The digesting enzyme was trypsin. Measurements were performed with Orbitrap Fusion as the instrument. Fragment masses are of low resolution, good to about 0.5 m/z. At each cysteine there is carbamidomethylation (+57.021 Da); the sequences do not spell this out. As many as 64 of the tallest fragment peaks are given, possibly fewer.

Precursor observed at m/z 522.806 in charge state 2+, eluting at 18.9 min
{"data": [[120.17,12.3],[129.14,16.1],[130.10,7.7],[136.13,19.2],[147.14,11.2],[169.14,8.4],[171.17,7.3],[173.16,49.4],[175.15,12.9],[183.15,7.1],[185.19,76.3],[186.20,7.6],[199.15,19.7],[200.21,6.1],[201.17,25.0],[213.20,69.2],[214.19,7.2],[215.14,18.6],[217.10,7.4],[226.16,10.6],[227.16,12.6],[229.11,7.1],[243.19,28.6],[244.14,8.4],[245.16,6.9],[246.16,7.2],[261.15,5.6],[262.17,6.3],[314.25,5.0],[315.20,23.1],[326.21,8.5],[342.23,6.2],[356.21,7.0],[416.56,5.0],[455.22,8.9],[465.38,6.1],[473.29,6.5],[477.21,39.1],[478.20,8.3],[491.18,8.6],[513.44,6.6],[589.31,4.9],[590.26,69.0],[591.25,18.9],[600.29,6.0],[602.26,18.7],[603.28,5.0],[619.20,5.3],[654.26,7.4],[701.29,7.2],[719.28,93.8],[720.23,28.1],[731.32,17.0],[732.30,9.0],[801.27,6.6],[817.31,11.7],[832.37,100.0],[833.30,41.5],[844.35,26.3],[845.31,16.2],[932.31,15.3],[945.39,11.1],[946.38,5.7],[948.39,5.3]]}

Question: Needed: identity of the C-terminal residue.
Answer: R, that is, arginine.

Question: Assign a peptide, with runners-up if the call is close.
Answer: VLIEISQSR
Match confidence: 0.99
Close rivals: n/a

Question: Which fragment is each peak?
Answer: 175.15 = y1, 262.17 = y2, 477.21 = y4, 590.26 = y5, 719.28 = y6, 832.37 = y7, 945.39 = y8, 473.29 = y8 2+, 213.20 = b2, 326.21 = b3, 455.22 = b4, 701.29 = y6-H2O, 185.19 = a2, 478.20 = y4 13C, 591.25 = y5 13C, 720.23 = y6 13C, 833.30 = y7 13C, 946.38 = y8 13C